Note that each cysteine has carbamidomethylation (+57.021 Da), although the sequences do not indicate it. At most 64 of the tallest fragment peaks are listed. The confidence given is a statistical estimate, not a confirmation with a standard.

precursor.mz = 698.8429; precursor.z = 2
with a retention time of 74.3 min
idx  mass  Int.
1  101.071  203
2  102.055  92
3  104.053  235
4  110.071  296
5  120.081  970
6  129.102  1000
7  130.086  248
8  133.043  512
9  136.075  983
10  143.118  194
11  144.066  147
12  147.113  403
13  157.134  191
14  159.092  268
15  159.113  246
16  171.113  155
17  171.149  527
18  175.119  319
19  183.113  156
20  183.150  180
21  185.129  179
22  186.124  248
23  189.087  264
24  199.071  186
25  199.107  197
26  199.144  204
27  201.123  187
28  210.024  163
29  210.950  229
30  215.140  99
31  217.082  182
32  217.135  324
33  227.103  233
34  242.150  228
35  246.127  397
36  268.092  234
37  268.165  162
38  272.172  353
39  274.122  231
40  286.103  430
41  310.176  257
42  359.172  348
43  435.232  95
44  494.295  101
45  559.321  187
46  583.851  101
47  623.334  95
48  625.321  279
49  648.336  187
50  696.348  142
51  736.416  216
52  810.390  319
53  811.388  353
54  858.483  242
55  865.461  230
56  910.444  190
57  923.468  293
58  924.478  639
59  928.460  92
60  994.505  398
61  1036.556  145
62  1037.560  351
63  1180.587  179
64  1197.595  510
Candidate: DTSVEEIEALYK
Probability: 99%
Also possible: none
Modifications: none | Monoisotopic mass: 1395.6769 Da | Precursor error: -4.1 ppm | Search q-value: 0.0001 | Order not fixed by the main ion series: D1-T2, S3-V4, A9-L10
Identified fragments: 102.06: immonium E; 129.10: y1-H2O; 130.09: y1-NH3; 136.08: immonium Y; 147.11: y1; 189.09: a2; 199.07: b2-H2O; 217.08: b2; 286.10: b3-H2O; 310.18: y2; 494.30: y4; 623.33: y5; 736.42: y6; 865.46: y7; 994.51: y8; 1180.59: y10

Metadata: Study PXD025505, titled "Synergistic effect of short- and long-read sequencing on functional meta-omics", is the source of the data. Proteins co-extracted from frozen feces (Qiagen AllPrep, APP buffer precipitation); 1 µg run into one SDS gel band, in-gel reduction, alkylation and trypsin digestion; nanoLC-MS/MS with a 120 min gradient on a Q Exactive HF, data-dependent top-10. Digestion enzyme: trypsin. Measured on Q Exactive HF.